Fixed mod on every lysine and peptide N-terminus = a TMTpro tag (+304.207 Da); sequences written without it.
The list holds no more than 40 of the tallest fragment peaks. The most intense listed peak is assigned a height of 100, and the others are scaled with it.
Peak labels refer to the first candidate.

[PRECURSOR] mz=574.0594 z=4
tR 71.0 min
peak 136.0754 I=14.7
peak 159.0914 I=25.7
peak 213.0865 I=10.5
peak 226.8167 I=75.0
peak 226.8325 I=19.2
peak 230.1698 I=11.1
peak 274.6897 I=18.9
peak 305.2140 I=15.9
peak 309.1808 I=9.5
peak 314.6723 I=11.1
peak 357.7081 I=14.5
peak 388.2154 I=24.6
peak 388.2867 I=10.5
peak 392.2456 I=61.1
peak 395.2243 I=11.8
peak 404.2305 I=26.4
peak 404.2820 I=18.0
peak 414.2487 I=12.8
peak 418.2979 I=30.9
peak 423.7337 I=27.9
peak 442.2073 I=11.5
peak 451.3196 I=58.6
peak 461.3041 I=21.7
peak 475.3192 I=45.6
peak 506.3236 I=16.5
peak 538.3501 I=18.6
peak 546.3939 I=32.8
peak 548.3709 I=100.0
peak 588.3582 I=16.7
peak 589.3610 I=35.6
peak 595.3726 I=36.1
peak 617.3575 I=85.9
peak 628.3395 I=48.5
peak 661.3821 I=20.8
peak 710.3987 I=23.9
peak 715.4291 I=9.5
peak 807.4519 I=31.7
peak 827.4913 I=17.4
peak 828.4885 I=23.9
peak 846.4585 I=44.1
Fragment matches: 451.32 y1 | 538.35 y2 | 595.37 y3 | 710.40 y4 | 807.45 y5 | 404.23 y5++ | 392.25 b1 | 617.36 b3 | 827.49 b5 | 395.22 y5-H2O++ | 461.30 a2 | 589.36 a3 | 442.21 int. SPAW | 159.09 immonium W | 305.21 intact tag
Peptide call: SPQPLMSPAWSPDGSK
Reliability: very strong
Chemical formula: C90[13C]14H163N21[15N]4O30S | Mass error: +0.7 ppm | Bonds covered: 8 of 15 | Stretches of unproven order: P2-Q3, P4-L5, M6-S11

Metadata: The peptides result from digestion with trypsin. Analysis was carried out on Orbitrap Fusion Lumos.